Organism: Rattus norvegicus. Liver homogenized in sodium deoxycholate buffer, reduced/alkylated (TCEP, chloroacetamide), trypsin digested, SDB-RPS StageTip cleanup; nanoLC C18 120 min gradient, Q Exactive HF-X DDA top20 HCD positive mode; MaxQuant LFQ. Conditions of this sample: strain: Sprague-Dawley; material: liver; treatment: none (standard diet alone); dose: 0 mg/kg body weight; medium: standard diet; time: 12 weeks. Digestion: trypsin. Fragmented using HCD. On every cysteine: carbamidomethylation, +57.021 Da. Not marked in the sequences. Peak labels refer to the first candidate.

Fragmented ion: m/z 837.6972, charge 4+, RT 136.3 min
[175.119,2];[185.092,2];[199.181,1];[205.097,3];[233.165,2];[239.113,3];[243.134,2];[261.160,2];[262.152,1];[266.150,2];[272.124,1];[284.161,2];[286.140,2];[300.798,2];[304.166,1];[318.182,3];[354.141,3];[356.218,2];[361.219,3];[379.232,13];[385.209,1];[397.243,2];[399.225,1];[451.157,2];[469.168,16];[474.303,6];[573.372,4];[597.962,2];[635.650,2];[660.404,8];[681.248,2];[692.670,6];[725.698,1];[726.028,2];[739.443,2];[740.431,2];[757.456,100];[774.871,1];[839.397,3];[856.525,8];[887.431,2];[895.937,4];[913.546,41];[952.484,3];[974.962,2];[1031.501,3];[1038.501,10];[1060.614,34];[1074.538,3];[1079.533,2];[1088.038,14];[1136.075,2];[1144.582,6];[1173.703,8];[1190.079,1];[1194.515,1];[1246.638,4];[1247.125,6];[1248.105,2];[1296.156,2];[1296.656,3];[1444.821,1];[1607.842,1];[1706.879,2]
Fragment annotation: y(1) 175.119 | PS internal 185.092 | FG internal 205.097 | IF-CO internal 233.165 | b(2) 239.113 | LE internal 243.134 | IF internal 261.160 | y(2) 262.152 | VPS-H2O internal 266.150 | GDV internal 272.124 | VPS internal 284.161 | IGD internal 286.140 | FGV internal 304.166 | IFG internal 318.182 | b(3) 354.141 | LLE internal 356.218 | y(3) 361.219 | y(7)(2+) 379.232 | IGDV internal 385.209 | PSVI internal 397.243 | LIGD internal 399.225 | b(4)-H2O 451.157 | b(4) 469.168 | y(4) 474.303 | y(5) 573.372 | y(6) 660.404 | b(6) 681.248 | b(18)(3+) 692.670 | b(19)(3+) 725.698 | b(19)(3+) 13C 726.028 | y(7)-H2O 739.443 | y(7)-NH3 740.431 | y(7) 757.456 | b(13)(2+) 774.871 | b(14)(2+) 839.397 | y(8) 856.525 | b(15)-NH3(2+) 887.431 | b(15)(2+) 895.937 | y(9) 913.546 | b(16)(2+) 952.484 | b(18)(2+) 1038.501 | y(10) 1060.614 | b(19)-NH3(2+) 1079.533 | b(19)(2+) 1088.038 | b(20)-NH3(2+) 1136.075 | b(20)(2+) 1144.582 | y(11) 1173.703 | b(10) 1194.515 | b(23)(2+) 1296.156 | b(23)(2+) 13C 1296.656 | y(14) 1444.821
Best candidate: HTDDPDRNKDQLLELIGDVIFGVPSVIVSR
Confidence in the match: high
Lower-ranked matches: none in contention
Modifications: none
Calculated mass: 3346.7521 Da
Precursor mass error: +2.3 ppm
Cleavages seen: 21 of 29
Neutral mass: 3346.760 Da